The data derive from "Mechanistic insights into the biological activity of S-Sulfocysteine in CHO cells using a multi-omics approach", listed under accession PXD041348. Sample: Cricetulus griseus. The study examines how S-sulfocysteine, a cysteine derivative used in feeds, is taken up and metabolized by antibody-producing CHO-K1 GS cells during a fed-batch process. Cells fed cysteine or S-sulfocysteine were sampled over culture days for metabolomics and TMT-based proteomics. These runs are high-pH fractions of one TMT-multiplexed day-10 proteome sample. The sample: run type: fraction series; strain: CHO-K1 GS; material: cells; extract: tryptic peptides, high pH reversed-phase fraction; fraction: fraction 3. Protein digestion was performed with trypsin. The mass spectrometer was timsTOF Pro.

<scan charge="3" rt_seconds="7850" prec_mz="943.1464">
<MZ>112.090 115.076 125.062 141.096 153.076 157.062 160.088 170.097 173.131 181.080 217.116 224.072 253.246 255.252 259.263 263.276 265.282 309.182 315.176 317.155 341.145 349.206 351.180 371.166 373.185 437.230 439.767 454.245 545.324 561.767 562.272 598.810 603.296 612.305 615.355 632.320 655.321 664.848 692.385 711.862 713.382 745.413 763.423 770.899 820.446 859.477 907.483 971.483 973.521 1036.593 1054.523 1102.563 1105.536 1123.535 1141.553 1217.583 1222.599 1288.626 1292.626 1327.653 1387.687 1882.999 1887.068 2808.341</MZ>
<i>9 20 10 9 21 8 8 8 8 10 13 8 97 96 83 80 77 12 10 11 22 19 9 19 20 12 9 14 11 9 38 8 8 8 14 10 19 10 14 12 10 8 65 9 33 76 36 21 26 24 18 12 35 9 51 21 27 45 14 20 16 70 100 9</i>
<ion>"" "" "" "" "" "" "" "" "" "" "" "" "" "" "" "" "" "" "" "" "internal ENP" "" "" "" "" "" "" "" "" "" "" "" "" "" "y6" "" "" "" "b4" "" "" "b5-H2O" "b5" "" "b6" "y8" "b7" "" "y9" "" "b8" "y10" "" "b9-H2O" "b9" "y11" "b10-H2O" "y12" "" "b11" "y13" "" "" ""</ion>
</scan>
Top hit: (tmtpro)-VSNSAGSM(ox)SVSLVADENPFAQGALR [confident, 99%]
Chemical formula: C113[13C]7H196N32[15N]2O42S | Intensity explained: 31% | Precursor neutral mass: 2826.417 Da | Stretches of unproven order: V1-S4, V10-S11, P18-F19, A20-R25